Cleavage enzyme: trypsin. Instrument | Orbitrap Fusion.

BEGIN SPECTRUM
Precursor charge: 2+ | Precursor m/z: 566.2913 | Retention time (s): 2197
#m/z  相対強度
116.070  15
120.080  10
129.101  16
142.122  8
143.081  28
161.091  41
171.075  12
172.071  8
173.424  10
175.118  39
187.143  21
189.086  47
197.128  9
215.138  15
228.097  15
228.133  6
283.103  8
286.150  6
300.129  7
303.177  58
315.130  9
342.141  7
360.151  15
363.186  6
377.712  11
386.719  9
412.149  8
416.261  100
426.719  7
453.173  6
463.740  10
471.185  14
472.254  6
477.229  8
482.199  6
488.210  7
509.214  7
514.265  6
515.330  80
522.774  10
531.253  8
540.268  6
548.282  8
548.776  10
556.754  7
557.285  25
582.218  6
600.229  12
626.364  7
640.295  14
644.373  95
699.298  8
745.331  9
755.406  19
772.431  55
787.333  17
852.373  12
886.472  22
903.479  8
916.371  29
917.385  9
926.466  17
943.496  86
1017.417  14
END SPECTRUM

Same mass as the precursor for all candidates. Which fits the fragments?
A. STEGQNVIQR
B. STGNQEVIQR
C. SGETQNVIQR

Final answer: B, STGNQEVIQR. Count of matched b and y ions: 8 for A, 14 for B and 5 for C.

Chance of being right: 99%
Fragment matches: 175.118 [y1] | 303.177 [y2] | 416.261 [y3] | 515.330 [y4] | 644.373 [y5] | 772.431 [y6] | 386.719 [y6²⁺] | 886.472 [y7] | 943.496 [y8] | 472.254 [y8²⁺] | 522.774 [y9²⁺] | 189.086 [b2] | 360.151 [b4] | 488.210 [b5] | 286.150 [y2-NH3] | 626.364 [y5-H2O] | 755.406 [y6-NH3] | 377.712 [y6-H2O²⁺] | 926.466 [y8-NH3] | 463.740 [y8-NH3²⁺] | 514.265 [y9-NH3²⁺] | 171.075 [b2-H2O] | 228.097 [b3-H2O] | 342.141 [b4-H2O] | 471.185 [b5-NH3] | 600.229 [b6-NH3] | 699.298 [b7-NH3] | 161.091 [a2] | 557.285 [p-H2O²⁺] | 172.071 [internal GN] | 300.129 [internal GNQ]
Probable second peptide in the scan: LTEM[Oxidation]YNSEK/2 at m/z 565.76, with 215.138 [b2] | 363.186 [y3] | 477.229 [y4] | 640.295 [y5] | 787.333 [y6] | 916.371 [y7] | 1017.417 [y8]